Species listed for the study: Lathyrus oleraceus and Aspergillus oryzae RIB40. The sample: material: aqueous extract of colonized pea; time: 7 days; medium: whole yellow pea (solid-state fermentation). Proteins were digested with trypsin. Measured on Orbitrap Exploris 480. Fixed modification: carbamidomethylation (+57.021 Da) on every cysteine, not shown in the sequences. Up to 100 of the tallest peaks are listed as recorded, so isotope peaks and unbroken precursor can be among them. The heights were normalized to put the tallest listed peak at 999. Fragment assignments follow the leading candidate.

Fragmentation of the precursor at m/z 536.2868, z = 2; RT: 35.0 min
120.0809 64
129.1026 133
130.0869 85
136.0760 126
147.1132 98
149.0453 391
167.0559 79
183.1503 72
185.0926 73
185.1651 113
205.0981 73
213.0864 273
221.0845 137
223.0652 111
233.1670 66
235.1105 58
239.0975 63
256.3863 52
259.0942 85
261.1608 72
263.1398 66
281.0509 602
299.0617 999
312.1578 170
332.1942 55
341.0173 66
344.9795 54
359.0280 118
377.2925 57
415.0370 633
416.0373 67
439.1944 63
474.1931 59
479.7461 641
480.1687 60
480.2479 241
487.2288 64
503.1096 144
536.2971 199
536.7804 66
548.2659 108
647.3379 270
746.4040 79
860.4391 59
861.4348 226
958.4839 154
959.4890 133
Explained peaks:
y1 +K 147.11
y3 +AN 332.19
y5 +SE 548.27
y6 +V 647.34
y7 +V 746.40
y8 +D 861.43
y9 +P 958.48
y9^2 479.75
y1-H2O 129.10
y1-NH3 130.09
a2 183.15
internal PDV 312.16
y9^2 isotope 480.25
y9 isotope 959.49
Top candidate: IPDVVSEANK
Match probability: 99%
Modifications: none
Calculated monoisotopic mass: 1070.5608 Da
Matched intensity: 32%
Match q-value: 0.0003
Source protein: DNA, SC009 (AO090009000495, Q2UU20)
Protein positions: 119-128
Neutral mass: 1070.559 Da